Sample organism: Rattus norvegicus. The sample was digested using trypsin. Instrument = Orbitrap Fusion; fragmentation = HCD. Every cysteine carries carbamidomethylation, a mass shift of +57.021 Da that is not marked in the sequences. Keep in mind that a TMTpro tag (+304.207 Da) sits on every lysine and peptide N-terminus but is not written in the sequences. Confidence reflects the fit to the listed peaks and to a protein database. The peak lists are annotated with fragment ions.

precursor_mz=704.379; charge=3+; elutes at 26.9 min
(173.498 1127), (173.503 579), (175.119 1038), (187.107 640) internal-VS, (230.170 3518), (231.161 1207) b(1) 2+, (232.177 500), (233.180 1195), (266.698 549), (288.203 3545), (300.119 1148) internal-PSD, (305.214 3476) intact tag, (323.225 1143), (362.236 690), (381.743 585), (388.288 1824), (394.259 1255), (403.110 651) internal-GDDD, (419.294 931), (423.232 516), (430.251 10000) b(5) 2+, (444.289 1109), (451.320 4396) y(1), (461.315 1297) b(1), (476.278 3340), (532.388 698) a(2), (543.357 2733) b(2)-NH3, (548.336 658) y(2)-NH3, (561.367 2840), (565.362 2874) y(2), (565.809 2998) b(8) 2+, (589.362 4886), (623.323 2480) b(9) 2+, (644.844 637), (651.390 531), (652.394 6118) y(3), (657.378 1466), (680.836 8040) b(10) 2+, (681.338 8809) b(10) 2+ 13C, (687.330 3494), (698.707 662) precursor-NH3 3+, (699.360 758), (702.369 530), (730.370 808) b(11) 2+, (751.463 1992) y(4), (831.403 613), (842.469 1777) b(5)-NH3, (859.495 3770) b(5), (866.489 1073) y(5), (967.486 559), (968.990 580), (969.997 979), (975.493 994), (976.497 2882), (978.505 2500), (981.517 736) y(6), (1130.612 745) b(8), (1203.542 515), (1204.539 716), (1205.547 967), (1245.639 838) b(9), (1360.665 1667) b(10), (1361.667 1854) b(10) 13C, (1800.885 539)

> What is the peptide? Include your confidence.
  RVPSDVGDDDVSNK - very high, 99%

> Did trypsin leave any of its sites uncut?
1 found, after R1.